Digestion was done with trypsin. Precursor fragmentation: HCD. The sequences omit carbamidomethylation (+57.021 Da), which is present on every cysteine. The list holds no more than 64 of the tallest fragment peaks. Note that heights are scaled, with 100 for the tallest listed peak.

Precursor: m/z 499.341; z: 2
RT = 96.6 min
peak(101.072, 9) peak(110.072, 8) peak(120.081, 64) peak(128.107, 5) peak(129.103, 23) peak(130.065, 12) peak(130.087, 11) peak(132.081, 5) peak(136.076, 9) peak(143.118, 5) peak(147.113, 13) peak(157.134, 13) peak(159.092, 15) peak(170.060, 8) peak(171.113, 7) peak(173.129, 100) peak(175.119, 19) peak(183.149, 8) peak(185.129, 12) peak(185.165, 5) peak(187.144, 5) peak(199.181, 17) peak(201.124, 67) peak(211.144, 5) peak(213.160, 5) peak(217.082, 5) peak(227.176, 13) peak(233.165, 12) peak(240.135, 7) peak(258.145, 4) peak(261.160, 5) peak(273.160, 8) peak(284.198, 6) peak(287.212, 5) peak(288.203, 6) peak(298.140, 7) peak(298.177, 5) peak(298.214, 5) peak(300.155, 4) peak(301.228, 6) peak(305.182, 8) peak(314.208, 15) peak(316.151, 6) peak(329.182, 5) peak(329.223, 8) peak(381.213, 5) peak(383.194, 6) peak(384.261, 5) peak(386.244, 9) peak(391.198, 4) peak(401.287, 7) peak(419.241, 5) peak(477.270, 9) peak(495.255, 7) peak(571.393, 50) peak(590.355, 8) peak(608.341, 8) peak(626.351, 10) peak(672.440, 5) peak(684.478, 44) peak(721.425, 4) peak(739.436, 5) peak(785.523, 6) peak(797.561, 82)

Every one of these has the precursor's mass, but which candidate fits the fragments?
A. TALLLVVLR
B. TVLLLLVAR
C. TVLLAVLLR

Choice C, TVLLAVLLR. Totals of matched b and y ions: 2 for A, 6 for B and 8 for C.

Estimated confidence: 99%
Peak annotations: {"143.118": "internal AV-CO", "157.134": "internal LA-CO", "171.113": "internal AV", "173.129": "a2", "175.119": "y1", "185.129": "internal LA", "185.165": "internal VL-CO", "199.181": "internal LL-CO", "201.124": "b2", "213.160": "internal VL", "227.176": "internal LL", "284.198": "internal LAV", "288.203": "y2", "298.214": "internal LLA", "314.208": "b3", "384.261": "y3-NH3", "401.287": "y3", "571.393": "y5", "684.478": "y6", "797.561": "y7"}